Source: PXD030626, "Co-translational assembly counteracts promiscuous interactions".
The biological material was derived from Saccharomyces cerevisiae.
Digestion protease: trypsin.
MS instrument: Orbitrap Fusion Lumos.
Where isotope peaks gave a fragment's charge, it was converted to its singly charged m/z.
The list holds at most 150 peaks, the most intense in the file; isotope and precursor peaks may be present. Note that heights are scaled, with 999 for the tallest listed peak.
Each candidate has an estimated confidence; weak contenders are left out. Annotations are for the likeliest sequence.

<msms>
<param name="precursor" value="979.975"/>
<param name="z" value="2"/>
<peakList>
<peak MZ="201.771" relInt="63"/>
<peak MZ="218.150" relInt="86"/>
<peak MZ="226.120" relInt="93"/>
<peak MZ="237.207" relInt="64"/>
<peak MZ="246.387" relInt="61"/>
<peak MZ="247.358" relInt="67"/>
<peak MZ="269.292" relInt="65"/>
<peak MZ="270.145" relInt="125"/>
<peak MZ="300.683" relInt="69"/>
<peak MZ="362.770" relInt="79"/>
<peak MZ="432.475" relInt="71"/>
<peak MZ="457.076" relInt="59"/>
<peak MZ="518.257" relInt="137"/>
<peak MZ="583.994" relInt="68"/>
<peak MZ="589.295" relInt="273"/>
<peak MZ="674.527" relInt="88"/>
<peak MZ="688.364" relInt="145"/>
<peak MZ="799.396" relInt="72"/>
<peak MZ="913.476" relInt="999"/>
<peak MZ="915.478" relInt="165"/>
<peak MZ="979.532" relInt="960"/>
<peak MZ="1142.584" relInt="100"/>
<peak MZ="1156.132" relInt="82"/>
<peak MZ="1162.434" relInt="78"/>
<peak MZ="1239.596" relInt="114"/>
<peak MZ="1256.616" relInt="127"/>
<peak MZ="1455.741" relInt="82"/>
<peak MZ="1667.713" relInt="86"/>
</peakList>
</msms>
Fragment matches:
218.15,y2
518.26,y5
589.30,y6
688.36,y7
913.48,y9
1142.58,y11
1256.62,y12
799.40,y8-17
1239.60,y12-17
270.15,b3-18
226.12,int(QP)
Sequence: TSVSEAQNTQPQVANADAK [strong, 90%]
PTMs: none; Elemental formula: C79H131N25O33; Backbone bonds with an ion: 7 of 18; Protein: Negative regulator of sporulation MDS3 (MDS3, P53094); Location: 636-654; Order taken from the database: T1-Q7, T9-Q10, P11-Q12, N15-D17, A18-K19